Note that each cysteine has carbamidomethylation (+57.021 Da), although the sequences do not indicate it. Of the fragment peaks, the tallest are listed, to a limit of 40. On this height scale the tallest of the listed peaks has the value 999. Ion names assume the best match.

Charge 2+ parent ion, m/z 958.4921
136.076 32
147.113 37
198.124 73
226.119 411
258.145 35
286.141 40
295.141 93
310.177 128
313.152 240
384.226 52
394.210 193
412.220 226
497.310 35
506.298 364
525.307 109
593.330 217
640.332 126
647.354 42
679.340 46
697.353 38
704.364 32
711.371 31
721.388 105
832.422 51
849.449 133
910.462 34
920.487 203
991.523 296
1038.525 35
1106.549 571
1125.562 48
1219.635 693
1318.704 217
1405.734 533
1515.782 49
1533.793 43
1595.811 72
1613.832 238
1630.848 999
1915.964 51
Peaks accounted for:
147.113  y1 +K
310.177  y2 +Y
506.298  y4 +PV
593.330  y5 +S
721.388  y6 +Q
849.449  y7 +Q
920.487  y8 +A
991.523  y9 +A
1106.549  y10 +D
1219.635  y11 +I
1318.704  y12 +V
1405.734  y13 +S
1533.793  y14 +Q
1630.848  y15 +P
286.141  b3 +DGI
697.353  b7
704.364  y6-NH3
832.422  y7-NH3
1515.782  y14-H2O
1613.832  y15-NH3
679.340  b7-H2O
258.145  a3
1915.964  p
198.124  PQ-CO internal
226.119  PQ internal
295.141  PQS-H2O internal
313.152  PQS internal
412.220  PQSV internal
525.307  PQSVI internal
640.332  PQSVID internal
136.076  Y immonium
Proposed sequence: DGIPQSVIDAAQQSPVYK [99%]
Molecular formula: C84H134N22O29; Calculated monoisotopic mass: 1914.9687 Da; From protein: nitrate reductase (quinone) (narH, A0A427KG92); Position in protein: 314-331; Taxon: Enterobacter cloacae; Order not shown by the fragments: D1-I3, P15-V16

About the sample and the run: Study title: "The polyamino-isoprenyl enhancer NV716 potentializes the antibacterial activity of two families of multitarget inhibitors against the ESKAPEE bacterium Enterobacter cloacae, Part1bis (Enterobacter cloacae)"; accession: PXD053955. Sample: Enterobacter cloacae. For digestion, trypsin was used. The mass spectrometer was Q Exactive Plus. These are deconvoluted peaks, so an ion of higher charge, the precursor included, can appear at its 1+ m/z.